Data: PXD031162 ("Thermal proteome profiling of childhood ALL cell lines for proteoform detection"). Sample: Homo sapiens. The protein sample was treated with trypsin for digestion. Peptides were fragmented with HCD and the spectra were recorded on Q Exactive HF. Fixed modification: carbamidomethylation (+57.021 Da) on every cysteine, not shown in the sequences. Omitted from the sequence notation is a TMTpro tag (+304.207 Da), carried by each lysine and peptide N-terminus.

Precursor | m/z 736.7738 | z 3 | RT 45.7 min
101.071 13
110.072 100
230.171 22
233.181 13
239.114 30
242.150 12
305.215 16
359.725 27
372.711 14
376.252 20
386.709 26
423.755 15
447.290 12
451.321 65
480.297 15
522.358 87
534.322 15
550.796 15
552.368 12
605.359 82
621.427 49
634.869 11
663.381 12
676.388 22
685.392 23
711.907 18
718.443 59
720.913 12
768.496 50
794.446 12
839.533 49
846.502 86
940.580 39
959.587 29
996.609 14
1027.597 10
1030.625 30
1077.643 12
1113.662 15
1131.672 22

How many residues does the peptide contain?
16 residues in total.

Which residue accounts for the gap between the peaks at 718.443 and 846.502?
The spacing of 128.059 matches glutamine (Q), whose residue mass is 128.059.

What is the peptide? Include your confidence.
AASALQIATHTAFVAK (0.99)

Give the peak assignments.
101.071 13 immonium Q
110.072 100 immonium H
230.171 22 ?
233.181 13 ?
239.114 30 int TH
242.150 12 int LQ
305.215 16 intact tag
359.725 27 ?
372.711 14 ?
376.252 20 b1
386.709 26 ?
423.755 15 ?
447.290 12 b2
451.321 65 y1
480.297 15 ?
522.358 87 y2
534.322 15 b3
550.796 15 ?
552.368 12 ?
605.359 82 b4
621.427 49 y3
634.869 11 b10++
663.381 12 ?
676.388 22 b11-H2O++
685.392 23 b11++
711.907 18 b12-H2O++
718.443 59 b5
720.913 12 b12++
768.496 50 y4
794.446 12 b13++
839.533 49 y5
846.502 86 b6
940.580 39 y6
959.587 29 b7
996.609 14 ?
1027.597 10 ?
1030.625 30 b8
1077.643 12 y7
1113.662 15 b9-H2O
1131.672 22 b9

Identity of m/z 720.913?
Ion b12++ is the peak at m/z 720.913: the first 12 residues (AASALQIATHTA), charge 2+.

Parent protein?
Lamina-associated polypeptide 2, isoform alpha (TMPO, P42166), residues 576 to 591.

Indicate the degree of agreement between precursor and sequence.
The computed m/z is 736.7714; the error is therefore +3.3 ppm.